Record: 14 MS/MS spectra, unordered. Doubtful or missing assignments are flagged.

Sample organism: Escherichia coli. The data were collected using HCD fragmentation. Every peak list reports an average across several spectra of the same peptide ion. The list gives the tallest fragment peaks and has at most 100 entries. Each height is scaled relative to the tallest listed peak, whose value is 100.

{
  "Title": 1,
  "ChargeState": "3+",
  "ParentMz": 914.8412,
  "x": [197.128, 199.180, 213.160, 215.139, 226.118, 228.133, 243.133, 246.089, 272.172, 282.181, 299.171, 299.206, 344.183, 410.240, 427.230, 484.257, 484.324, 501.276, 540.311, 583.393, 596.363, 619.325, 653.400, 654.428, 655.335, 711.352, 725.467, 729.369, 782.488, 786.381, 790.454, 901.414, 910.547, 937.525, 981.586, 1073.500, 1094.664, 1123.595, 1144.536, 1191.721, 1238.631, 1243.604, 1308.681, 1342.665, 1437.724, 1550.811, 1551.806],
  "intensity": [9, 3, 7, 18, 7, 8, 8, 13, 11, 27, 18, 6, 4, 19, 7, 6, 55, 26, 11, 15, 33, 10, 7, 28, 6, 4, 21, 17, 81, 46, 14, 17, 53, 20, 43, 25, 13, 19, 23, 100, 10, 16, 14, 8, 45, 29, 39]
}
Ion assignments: int. VP at 197.128, int. LV at 213.160, int. EI-CO at 215.139, int. EI at 243.133, int. PLA at 282.181, b3 at 299.171, int. PLAQ at 410.240, b4 at 427.230, y4 at 484.324, b5 at 540.311, y5 at 583.393, y12++ at 596.363, b6 at 653.400, y6 at 654.428, b11++ at 655.335, b12-NH3++ at 711.352, y7 at 725.467, y8 at 782.488, b7 at 790.454, y9 at 910.547, b8 at 937.525, y10 at 981.586, y11 at 1094.664, b9 at 1123.595, y12 at 1191.721, b10 at 1238.631, b13 at 1551.806
Peptide: NALQLLHFWN[+0.9840]AEIPLAQGAAVPLVR (99%)
Molecular formula: C128H200N34O33
Protein's organism: Escherichia coli
Order not fixed by the main ion series: N1-L3, E12-I13, P22-R25

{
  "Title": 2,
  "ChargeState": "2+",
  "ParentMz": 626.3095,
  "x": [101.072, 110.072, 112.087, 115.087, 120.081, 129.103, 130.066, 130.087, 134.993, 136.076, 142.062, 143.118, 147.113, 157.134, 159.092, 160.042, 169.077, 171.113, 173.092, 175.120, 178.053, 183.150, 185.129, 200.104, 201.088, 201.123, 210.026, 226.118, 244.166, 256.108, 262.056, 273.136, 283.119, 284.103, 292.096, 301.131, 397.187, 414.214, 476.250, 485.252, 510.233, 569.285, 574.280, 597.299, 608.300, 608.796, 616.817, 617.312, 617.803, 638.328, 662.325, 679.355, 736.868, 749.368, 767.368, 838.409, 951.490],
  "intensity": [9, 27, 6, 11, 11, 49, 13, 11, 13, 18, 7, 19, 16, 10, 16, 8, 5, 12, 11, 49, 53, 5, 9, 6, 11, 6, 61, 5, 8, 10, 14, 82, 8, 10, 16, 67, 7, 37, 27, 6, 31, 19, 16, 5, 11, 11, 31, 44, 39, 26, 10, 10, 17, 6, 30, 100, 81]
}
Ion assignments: imm. R-NH3 at 112.087, imm. Y at 136.076, int. LA-CO at 157.134, imm. W at 159.092, int. AE-CO at 173.092, y1 at 175.120, int. LA at 185.129, int. AE at 201.088, a2 at 273.136, b2-H2O at 283.119, b2-NH3 at 284.103, b2 at 301.131, b3-NH3 at 397.187, b3 at 414.214, y8++ at 476.250, b4 at 485.252, y4 at 510.233, y9++ at 569.285, precursor-H2O++ at 617.312, precursor-NH3++ at 617.803, y5 at 638.328, y6-H2O at 749.368, y6 at 767.368, y7 at 838.409, y8 at 951.490
Peptide: NWLAEKGYDR (99%)
Molecular formula: C56H82N16O17
Protein's organism: Escherichia coli
Order not fixed by the main ion series: G7-D9

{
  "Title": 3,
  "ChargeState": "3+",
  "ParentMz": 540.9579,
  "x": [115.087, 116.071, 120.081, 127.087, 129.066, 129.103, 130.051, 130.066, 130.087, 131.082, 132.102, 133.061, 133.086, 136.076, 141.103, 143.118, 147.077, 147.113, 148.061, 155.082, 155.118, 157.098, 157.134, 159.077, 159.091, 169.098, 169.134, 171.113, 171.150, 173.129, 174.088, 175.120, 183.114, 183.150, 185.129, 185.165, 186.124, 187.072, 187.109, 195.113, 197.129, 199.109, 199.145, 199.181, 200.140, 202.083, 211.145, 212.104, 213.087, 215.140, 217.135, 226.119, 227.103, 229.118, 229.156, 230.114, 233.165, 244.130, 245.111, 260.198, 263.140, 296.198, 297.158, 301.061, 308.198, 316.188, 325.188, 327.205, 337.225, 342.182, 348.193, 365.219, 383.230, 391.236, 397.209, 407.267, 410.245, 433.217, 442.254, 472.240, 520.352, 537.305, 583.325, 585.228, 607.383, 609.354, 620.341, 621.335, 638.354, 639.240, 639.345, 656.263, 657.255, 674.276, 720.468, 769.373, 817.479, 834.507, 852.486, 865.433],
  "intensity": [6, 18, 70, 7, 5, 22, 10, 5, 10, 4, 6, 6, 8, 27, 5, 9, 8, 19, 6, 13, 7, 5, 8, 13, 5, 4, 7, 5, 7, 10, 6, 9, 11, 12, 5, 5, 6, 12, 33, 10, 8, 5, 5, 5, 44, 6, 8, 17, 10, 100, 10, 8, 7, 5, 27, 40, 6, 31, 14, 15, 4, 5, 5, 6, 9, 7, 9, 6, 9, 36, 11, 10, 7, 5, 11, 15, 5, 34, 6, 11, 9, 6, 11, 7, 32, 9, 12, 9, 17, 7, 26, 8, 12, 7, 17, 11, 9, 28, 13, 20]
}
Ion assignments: imm. F at 120.081, y1-H2O at 129.103, y1-NH3 at 130.087, y1 at 147.113, a2 at 174.088, b2 at 202.083, y2 at 260.198, int. SLF at 348.193, y3 at 407.267, y4 at 520.352, b6-H2O at 585.228, y5 at 607.383, b7-H2O at 656.263, b7-NH3 at 657.255, b7 at 674.276, y6 at 720.468, y7-NH3 at 817.479, y7 at 834.507
Peptide: NSQGESALNLSLFLK (99%)
Molecular formula: C71H117N19O24
Protein's organism: Escherichia coli
Order not fixed by the main ion series: N1-S2, Q3-A7

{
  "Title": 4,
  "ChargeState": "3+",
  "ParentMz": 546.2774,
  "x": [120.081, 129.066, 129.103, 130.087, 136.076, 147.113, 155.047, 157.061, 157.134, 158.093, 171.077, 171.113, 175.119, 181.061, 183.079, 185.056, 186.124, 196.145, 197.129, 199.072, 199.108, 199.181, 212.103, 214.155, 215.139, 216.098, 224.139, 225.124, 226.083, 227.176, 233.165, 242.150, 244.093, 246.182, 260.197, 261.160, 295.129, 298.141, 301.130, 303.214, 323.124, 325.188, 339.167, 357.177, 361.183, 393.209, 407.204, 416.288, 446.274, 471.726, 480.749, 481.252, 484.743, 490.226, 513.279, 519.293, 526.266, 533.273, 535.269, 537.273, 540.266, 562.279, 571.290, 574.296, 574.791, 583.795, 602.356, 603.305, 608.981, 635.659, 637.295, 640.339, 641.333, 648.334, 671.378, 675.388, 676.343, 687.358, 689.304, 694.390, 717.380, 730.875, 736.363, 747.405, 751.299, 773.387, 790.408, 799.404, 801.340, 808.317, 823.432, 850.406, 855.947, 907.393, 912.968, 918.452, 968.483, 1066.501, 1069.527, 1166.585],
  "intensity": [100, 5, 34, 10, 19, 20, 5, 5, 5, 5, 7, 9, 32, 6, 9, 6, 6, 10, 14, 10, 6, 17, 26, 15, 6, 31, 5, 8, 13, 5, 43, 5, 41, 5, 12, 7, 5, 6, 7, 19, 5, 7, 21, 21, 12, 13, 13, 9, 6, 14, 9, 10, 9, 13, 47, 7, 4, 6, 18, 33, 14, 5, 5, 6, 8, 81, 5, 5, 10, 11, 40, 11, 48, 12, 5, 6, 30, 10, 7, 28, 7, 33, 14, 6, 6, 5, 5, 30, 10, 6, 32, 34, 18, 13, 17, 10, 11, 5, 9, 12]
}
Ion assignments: y1-H2O at 129.103, y1-NH3 at 130.087, y1 at 147.113, y2 at 260.197, y4 at 416.288, y10++ at 484.743, y11-H2O++ at 526.266, y11++ at 535.269, y12-H2O++ at 574.791, y12++ at 583.795, y6 at 602.356, y13++ at 640.339, y7 at 717.380, y10 at 968.483, y11 at 1069.527, y12 at 1166.585
Peptide: N[+0.9840]EIIPTGGHDADGVLK (99%)
Molecular formula: C70H113N19O26
Protein's organism: Escherichia coli
Order not fixed by the main ion series: N1-I3, G7-H9, A11-D12, G13-V14

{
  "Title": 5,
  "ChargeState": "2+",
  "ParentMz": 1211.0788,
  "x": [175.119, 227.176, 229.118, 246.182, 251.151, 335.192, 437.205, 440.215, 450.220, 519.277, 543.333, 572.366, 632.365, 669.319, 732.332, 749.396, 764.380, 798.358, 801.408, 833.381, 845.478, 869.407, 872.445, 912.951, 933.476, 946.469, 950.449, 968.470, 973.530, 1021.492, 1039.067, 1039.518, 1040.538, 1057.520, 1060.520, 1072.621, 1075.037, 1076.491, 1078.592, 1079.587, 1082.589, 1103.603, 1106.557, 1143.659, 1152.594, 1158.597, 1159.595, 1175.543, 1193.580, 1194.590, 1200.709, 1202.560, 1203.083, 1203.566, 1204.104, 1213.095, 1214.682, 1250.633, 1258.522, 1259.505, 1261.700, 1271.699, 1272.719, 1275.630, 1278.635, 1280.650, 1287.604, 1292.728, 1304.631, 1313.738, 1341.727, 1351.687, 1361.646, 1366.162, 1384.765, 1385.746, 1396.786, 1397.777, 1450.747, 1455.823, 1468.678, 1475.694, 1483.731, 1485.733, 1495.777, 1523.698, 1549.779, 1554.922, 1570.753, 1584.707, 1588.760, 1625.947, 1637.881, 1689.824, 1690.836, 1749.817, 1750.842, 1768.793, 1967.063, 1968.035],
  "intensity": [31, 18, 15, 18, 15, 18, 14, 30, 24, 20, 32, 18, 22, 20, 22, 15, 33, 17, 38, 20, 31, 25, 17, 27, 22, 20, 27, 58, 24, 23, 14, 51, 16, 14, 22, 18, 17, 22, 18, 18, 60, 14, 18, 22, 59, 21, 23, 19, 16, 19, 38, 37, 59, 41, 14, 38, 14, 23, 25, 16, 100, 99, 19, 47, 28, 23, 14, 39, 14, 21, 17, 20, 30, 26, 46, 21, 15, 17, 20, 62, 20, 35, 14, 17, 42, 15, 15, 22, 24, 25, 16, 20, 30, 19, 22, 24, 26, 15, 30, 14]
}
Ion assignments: y3 at 335.192, y4 at 450.220, b7 at 732.332, y7 at 764.380, b8 at 833.381, b9 at 946.469, y8 at 950.449, y9 at 1021.492, b10 at 1060.520, precursor-NH3++ at 1202.560, y11-NH3 at 1287.604, y11 at 1304.631, y12 at 1361.646, y13 at 1475.694, y14-H2O at 1570.753, y14 at 1588.760, y15 at 1689.824, y15 M+1 at 1690.836
Peptide: NKGETAMTINGPWAWSNIDTSK (90%)
Molecular formula: C105H161N29O35S
Protein's organism: Escherichia coli
Order not fixed by the main ion series: N1-M7, P12-W13, S16-I18, T20-K22

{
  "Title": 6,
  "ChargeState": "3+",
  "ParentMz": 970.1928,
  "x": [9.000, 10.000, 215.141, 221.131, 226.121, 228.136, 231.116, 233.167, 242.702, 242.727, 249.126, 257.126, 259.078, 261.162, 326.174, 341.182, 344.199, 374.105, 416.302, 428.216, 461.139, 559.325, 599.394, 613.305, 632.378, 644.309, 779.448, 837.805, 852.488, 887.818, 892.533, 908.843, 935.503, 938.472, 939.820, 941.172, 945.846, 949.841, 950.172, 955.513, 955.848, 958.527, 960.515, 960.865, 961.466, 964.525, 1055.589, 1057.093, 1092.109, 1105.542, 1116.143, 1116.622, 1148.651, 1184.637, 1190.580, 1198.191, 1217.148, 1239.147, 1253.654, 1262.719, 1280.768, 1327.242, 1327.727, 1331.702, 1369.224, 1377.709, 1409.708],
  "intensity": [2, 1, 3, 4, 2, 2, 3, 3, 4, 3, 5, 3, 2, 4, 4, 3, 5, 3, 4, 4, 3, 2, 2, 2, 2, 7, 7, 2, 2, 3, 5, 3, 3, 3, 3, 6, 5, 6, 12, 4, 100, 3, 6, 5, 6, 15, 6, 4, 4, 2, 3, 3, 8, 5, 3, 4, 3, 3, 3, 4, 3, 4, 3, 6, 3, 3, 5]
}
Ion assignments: b3 at 257.126, b6 at 613.305, y16++ at 852.488, y18-H2O++ at 955.513, y18++ at 964.525, y21++ at 1092.109, y22++ at 1148.651, y23++ at 1198.191
Peptide: NAAEQVLAALHSHPLGKDAALIGEVVER (90%)
Molecular formula: C127H210N38O40
Protein's organism: Escherichia coli
Order not fixed by the main ion series: N1-A3, E4-Q5, A8-L10, H11-S12, H13-R28

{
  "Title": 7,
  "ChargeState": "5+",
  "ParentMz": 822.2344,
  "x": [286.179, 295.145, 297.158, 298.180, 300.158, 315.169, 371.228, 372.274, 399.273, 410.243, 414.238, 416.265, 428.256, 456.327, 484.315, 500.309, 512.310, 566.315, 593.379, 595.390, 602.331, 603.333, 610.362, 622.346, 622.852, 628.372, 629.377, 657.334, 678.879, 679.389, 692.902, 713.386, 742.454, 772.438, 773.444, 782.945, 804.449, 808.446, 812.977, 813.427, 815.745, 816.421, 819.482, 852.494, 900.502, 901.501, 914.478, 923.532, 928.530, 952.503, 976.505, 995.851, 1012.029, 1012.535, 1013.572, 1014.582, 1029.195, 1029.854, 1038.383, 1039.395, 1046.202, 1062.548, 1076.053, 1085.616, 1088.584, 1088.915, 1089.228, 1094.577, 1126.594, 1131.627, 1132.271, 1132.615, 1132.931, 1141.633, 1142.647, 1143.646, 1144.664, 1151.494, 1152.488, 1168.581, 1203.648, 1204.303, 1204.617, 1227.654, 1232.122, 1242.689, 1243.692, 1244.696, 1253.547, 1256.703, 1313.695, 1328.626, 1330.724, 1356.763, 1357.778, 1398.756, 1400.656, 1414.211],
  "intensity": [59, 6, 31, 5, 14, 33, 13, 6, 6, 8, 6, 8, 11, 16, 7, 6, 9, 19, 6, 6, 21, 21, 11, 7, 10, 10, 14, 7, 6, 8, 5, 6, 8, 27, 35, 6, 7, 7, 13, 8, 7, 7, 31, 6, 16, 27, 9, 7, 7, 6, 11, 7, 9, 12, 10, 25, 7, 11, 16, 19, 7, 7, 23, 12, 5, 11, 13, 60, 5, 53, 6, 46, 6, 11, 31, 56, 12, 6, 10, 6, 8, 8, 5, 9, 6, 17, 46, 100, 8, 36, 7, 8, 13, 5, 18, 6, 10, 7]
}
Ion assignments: b3-H2O at 297.158, int. PVT at 298.180, int. LAD at 300.158, b3 at 315.169, y7++ at 410.243, b4 at 428.256, y4 at 456.327, y10++ at 566.315, y5 at 593.379, int. PVTMLD at 657.334, b7 at 713.386, y7 at 819.482, b9 at 923.532, y28+++ at 1029.195, y30+++ at 1094.577, y10 at 1131.627, y31+++ at 1132.271, b21-H2O++ at 1132.615, y33+++ at 1203.648, y12-NH3 at 1313.695, y12 at 1330.724
Peptide: NTVLADVLPVTMLDGDDRVEKPEGVIAQPSQPEHPVIK (90%)
Molecular formula: C180H296N48O59S
Order not fixed by the main ion series: N1-V3, D6-V7, T11-I26, A27-Q28, P29-Q31, P32-E33, P35-K38

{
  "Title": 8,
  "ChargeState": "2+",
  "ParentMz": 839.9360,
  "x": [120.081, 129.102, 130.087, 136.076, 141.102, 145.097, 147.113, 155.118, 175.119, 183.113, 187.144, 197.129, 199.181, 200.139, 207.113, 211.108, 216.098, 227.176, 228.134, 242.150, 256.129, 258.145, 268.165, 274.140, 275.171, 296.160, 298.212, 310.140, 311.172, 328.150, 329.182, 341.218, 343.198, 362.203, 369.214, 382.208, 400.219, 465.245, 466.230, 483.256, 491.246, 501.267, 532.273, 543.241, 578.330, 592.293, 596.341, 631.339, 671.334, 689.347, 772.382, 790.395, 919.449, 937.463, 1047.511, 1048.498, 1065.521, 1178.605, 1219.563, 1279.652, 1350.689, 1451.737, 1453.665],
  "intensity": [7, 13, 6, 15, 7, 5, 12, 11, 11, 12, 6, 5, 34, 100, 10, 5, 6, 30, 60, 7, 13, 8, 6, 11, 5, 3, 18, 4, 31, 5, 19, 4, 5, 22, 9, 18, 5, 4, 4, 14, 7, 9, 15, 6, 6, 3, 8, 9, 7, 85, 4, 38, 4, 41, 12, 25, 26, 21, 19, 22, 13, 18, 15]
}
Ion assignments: imm. F at 120.081, y1-H2O at 129.102, y1-NH3 at 130.087, y1 at 147.113, a2 at 200.139, b2-NH3 at 211.108, int. SQ at 216.098, b2 at 228.134, int. LQ at 242.150, int. TAT-H2O at 256.129, y2-NH3 at 258.145, int. TAT at 274.140, y2 at 275.171, int. PTE-H2O at 310.140, b3-H2O at 311.172, int. PTE at 328.150, b3 at 329.182, int. TLQ at 343.198, y3 at 362.203, b4-H2O at 382.208, b4 at 400.219, b5-H2O at 483.256, y4 at 491.246, b5 at 501.267, int. PTESQ at 543.241, y5 at 592.293, b6-H2O at 596.341, y6-H2O at 671.334, y6 at 689.347, y7-H2O at 772.382, y7 at 790.395, y8-H2O at 919.449, y8 at 937.463, y9-H2O at 1047.511, y9-NH3 at 1048.498, y9 at 1065.521, y10 at 1178.605, y11 at 1279.652, y12 at 1350.689, y13 at 1451.737
Peptide: NITATLQFTPTESQK (99%)
Molecular formula: C73H119N19O26
Order not fixed by the main ion series: N1-I2

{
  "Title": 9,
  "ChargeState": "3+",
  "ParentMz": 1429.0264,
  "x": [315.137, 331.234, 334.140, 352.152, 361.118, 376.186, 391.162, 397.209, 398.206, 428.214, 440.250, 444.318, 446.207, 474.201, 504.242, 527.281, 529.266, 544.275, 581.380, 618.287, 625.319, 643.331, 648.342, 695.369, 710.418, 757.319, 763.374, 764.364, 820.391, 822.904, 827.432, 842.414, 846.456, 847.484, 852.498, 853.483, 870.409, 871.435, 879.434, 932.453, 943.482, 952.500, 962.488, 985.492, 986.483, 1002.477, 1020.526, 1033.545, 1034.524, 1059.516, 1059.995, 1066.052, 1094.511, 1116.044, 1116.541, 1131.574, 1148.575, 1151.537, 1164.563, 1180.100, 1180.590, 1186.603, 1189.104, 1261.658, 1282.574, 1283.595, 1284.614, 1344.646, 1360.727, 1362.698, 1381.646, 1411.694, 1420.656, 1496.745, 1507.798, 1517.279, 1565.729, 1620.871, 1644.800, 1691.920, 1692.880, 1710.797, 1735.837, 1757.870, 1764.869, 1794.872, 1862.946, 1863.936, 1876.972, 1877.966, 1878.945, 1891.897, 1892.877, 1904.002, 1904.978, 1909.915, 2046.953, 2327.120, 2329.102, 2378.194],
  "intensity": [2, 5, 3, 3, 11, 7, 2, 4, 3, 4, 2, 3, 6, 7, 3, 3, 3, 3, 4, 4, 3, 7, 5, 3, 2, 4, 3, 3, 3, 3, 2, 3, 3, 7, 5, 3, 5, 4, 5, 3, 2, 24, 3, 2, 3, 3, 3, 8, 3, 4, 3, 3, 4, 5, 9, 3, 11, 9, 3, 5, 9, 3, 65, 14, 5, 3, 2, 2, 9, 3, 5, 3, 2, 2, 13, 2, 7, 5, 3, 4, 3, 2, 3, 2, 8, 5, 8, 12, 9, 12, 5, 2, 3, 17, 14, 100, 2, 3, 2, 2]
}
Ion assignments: int. QGE at 315.137, y4-H2O at 446.207, y6 at 648.342, y7 at 763.374, b8-CH4SO at 842.414, b9-H2O at 985.492, b9-H2O M+1 at 986.483, y20++ at 1033.545, y10 at 1094.511, y11 at 1151.537, b21-NH3++ at 1180.100, b21-NH3++ M+1 at 1180.590, y12 at 1282.574, y12 M+1 at 1283.595, y12 M+2 at 1284.614, y26++ at 1360.727, y13 at 1381.646, b14 at 1565.729, b31++ at 1644.800, y18 at 1794.872, b17 at 1862.946, b17 M+1 at 1863.936, y19-H2O at 1891.897, y19-NH3 at 1892.877, y36-NH3++ at 1904.002, y19 at 1909.915
Peptide: M[+15.9949]QGEMISLPGN[+0.9840]RYAIALN[+0.9840]LERDSVGAVVMGPYADLAEGMK (50%); else MQGEM[+15.9949]ISLPGN[+0.9840]RYAIALN[+0.9840]LERDSVGAVVMGPYADLAEGMK (40%)
The site of the modification is ambiguous.
Protein's organism: Escherichia coli

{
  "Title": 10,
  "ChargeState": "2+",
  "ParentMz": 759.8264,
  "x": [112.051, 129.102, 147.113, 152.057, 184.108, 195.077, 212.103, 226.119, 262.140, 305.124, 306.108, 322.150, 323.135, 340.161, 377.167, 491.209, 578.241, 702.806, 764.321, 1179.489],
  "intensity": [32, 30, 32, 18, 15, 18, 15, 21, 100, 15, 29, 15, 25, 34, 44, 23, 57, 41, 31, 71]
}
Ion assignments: y1-H2O at 129.102, y1 at 147.113, a2 at 184.108, b2-NH3 at 195.077, b2 at 212.103, int. PQ at 226.119, y2 at 262.140, b3-H2O at 322.150, b3-NH3 at 323.135, b3 at 340.161, y3 at 377.167, y4 at 491.209, y5 at 578.241, y12++ at 702.806, y6 at 764.321, y10 at 1179.489
Peptide: NPQGEQTWSNN[+0.9840]DK (90%); else NPQGEQTWSN[+0.9840]NDK (5%)
The site of the modification is ambiguous.
Molecular formula: C62H91N19O26
Protein's organism: Escherichia coli
Order not fixed by the main ion series: G4-T7

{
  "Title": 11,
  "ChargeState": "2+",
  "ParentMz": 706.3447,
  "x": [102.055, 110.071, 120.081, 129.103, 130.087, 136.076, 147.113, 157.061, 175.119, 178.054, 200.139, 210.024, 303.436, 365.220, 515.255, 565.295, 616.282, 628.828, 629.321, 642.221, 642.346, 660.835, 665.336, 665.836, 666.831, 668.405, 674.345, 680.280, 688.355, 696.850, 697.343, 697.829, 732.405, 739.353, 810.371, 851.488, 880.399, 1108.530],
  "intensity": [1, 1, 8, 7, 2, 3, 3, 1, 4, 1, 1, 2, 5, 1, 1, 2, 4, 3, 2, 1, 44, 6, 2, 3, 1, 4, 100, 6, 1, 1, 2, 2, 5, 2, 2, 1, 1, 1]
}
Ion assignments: imm. F at 120.081, y1 at 175.119, y4-NH3 at 515.255, b5-CH4SO at 616.282, y6-CH4SO at 668.405, precursor-CH4SO++ at 674.345, b5 at 680.280, precursor-H2O++ at 697.343, precursor-NH3++ at 697.829, y6 at 732.405, b7 at 880.399, y9 at 1108.530
Peptide: M[+15.9949]RNFDLSPLM[+15.9949]R (90%)
Molecular formula: C59H98N18O18S2
Protein's organism: Escherichia coli
Order not fixed by the main ion series: M1-R2, N3-D5, L6-S7, P8-M10

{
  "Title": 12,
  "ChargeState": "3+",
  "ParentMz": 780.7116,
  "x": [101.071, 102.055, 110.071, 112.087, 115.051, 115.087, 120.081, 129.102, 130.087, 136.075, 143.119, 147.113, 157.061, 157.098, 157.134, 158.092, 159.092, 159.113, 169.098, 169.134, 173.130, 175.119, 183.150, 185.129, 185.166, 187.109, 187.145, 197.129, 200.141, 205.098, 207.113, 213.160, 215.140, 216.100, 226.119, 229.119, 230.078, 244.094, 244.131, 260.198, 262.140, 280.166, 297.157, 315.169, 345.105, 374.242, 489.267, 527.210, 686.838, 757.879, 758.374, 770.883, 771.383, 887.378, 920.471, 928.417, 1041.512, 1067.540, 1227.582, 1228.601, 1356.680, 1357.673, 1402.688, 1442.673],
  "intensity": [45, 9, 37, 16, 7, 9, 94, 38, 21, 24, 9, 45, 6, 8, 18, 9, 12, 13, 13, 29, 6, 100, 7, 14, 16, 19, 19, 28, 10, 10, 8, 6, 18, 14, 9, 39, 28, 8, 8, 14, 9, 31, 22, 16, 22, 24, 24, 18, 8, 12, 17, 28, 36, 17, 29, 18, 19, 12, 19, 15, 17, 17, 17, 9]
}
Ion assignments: imm. F at 120.081, y1-H2O at 129.102, y1-NH3 at 130.087, y1 at 147.113, b2 at 230.078, y2 at 260.198, b3 at 345.105, y3 at 374.242, y4 at 489.267, b5-H2O at 527.210, b9-H2O at 887.378, y9 at 920.471, y10 at 1067.540
Peptide: NN[+0.9840]DTVTTSAPVTAFGATTTN[+0.9840]NIK (40%); else N[+0.9840]NDTVTTSAPVTAFGATTTN[+0.9840]NIK (40%); else NN[+0.9840]DTVTTSAPVTAFGATTTNN[+0.9840]IK (5%)
The site of the modification is ambiguous.
Protein's organism: Escherichia coli

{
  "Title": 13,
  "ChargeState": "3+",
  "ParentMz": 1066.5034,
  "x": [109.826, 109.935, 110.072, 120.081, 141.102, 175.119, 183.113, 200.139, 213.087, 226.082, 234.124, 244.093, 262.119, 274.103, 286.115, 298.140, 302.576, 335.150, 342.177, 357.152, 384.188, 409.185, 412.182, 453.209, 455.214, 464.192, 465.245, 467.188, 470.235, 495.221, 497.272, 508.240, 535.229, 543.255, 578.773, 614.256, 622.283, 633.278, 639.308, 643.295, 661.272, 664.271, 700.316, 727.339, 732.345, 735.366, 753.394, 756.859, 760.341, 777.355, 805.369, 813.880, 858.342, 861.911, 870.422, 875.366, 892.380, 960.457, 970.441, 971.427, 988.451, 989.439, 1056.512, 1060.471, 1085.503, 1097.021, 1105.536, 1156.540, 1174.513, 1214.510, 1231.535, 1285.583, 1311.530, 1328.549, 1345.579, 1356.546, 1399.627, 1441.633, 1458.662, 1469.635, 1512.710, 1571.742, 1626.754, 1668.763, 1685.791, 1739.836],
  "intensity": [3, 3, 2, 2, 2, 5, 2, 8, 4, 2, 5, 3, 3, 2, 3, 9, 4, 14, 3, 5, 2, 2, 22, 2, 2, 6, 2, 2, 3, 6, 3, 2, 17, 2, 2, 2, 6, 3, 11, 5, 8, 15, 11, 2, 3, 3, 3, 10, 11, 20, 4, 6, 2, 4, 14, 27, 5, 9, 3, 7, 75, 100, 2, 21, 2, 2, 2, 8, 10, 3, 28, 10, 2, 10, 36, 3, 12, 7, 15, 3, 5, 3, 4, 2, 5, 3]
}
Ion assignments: imm. H at 110.072, imm. F at 120.081, y1 at 175.119, int. PD at 213.087, int. EN-H2O at 226.082, a2 at 234.124, int. EN at 244.093, b2 at 262.119, int. NGN at 286.115, int. PAE at 298.140, y2 at 335.150, int. NIN at 342.177, int. NGNA at 357.152, b3 at 409.185, int. PAEN at 412.182, int. PDIE at 455.214, y3 at 464.192, int. HVDI at 465.245, int. DHVD at 467.188, y8++ at 495.221, y4 at 535.229, b9++ at 543.255, b10++ at 578.773, a5 at 633.278, int. PAENIN at 639.308, b11++ at 643.295, b5 at 661.272, y5 at 664.271, b12++ at 700.316, a6 at 732.345, b13++ at 756.859, b6 at 760.341, y6 at 777.355, b14-NH3++ at 805.369, b14++ at 813.880, b7-NH3 at 858.342, b15-NH3++ at 861.911, b15++ at 870.422, b7 at 875.366, y7 at 892.380, a8 at 960.457, b8-H2O at 970.441, b8-NH3 at 971.427, b8 at 988.451, y8 at 989.439, y9 at 1060.471, b9 at 1085.503, y20-NH3++ at 1097.021, y20++ at 1105.536, b10 at 1156.540, y10 at 1174.513, y11-NH3 at 1214.510, y11 at 1231.535, b11 at 1285.583, y12-NH3 at 1328.549, y12 at 1345.579, b12 at 1399.627, y13-NH3 at 1441.633, y13 at 1458.662, b13 at 1512.710, y14 at 1571.742, b14 at 1626.754, y15-NH3 at 1668.763, y15 at 1685.791, b15 at 1739.836
Peptide: NFFDHVDIPAENINLLNGNAPDIEAEC[+57.0215]R (99%)
Molecular formula: C138H209N39O47S
Order not fixed by the main ion series: N1-F2, D4-H5

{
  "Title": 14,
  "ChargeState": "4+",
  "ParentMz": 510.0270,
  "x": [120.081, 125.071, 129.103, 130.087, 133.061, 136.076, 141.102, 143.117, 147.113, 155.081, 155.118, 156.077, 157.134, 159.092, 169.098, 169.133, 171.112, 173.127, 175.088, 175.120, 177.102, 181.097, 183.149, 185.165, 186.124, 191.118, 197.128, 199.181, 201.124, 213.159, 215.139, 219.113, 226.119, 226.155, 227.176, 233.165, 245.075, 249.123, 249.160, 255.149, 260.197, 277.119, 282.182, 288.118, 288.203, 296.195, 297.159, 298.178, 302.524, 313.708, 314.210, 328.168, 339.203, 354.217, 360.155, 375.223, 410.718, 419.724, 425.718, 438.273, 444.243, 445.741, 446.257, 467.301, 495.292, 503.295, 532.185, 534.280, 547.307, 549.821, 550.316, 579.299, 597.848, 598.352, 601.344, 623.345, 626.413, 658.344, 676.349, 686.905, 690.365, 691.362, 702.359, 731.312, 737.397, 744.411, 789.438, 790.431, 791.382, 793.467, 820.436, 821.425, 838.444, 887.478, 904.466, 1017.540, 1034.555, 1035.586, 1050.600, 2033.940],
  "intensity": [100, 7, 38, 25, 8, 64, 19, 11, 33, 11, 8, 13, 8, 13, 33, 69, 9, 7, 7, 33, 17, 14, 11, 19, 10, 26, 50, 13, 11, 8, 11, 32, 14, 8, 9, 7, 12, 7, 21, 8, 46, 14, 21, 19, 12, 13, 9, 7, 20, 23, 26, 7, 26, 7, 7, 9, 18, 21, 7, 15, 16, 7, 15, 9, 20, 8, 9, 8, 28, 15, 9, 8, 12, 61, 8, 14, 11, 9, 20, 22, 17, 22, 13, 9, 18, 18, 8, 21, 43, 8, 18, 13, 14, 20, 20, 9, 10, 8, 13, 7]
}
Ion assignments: y1-H2O at 129.103, y1-NH3 at 130.087, a2 at 141.102, y1 at 147.113, b2 at 169.098, y2 at 260.197, b3 at 282.182, int. TAD at 288.118, int. PVV at 296.195, int. TPV at 298.178, b4 at 339.203, y3 at 375.223, b5 at 438.273, y4 at 446.257, a6 at 467.301, b6 at 495.292, y5 at 547.307, b8 at 623.345, y6-H2O at 658.344, y6 at 676.349, b9 at 737.397, y7 at 791.382, b10-H2O at 820.436, b10-NH3 at 821.425, b10 at 838.444, y8 at 904.466, b12-NH3 at 1017.540, b12 at 1034.555
Peptide: PAIGVGAGNTPVVIDETADIK (99%)
Molecular formula: C89H149N23O31
Protein's organism: Escherichia coli
Order not fixed by the main ion series: P1-A2, A7-G8, P11-V12